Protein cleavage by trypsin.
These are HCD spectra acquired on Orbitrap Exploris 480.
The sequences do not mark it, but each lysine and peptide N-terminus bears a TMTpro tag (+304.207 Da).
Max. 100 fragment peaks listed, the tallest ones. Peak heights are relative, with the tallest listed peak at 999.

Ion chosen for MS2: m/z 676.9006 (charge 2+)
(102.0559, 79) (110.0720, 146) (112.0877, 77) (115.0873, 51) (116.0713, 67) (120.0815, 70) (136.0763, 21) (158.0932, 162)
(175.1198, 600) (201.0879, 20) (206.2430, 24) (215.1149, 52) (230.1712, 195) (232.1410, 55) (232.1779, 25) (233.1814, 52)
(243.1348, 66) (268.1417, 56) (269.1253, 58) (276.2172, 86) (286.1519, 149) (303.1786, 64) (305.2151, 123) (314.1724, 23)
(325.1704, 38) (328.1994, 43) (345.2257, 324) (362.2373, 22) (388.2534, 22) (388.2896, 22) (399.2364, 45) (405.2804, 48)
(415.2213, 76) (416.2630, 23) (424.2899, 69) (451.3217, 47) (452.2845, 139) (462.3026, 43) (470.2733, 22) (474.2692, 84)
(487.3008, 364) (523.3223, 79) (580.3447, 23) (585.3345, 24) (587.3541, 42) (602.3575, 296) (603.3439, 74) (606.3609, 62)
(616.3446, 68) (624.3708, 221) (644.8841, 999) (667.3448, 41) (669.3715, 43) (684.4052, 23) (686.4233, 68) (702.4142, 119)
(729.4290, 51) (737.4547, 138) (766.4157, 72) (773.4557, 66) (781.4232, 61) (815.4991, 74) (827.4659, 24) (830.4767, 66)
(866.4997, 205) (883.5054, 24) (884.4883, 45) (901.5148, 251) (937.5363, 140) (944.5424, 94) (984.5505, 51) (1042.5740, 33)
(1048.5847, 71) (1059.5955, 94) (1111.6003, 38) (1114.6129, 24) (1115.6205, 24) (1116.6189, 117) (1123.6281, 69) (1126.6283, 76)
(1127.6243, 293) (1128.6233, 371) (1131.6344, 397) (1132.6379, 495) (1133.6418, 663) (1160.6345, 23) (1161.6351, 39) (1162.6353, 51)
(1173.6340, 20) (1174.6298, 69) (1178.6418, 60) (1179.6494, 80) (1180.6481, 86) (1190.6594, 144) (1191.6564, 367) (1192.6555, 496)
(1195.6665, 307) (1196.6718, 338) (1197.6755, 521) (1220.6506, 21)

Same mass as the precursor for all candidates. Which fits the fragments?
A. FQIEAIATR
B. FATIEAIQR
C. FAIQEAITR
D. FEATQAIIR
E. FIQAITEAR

FATIEAIQR, choice B. Compare the matched b and y ions: 5 for A, 14 for B, 5 for C, 3 for D and 3 for E.

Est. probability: 0.99
Fragment ions: 175.12 is y(1), 303.18 is y(2), 416.26 is y(3), 487.30 is y(4), 616.34 is y(5), 729.43 is y(6), 830.48 is y(7), 901.51 is y(8), 452.28 is b(1), 523.32 is b(2), 624.37 is b(3), 737.45 is b(4), 866.50 is b(5), 937.54 is b(6), 158.09 is y(1)-NH3, 286.15 is y(2)-NH3, 399.24 is y(3)-NH3, 470.27 is y(4)-NH3, 883.51 is y(8)-H2O, 884.49 is y(8)-NH3, 606.36 is b(3)-H2O, 424.29 is a(1), 314.17 is IEA internal, 415.22 is ATIE internal, 102.06 is immonium E, 112.09 is immonium R-NH3, 120.08 is immonium F, 305.22 is intact tag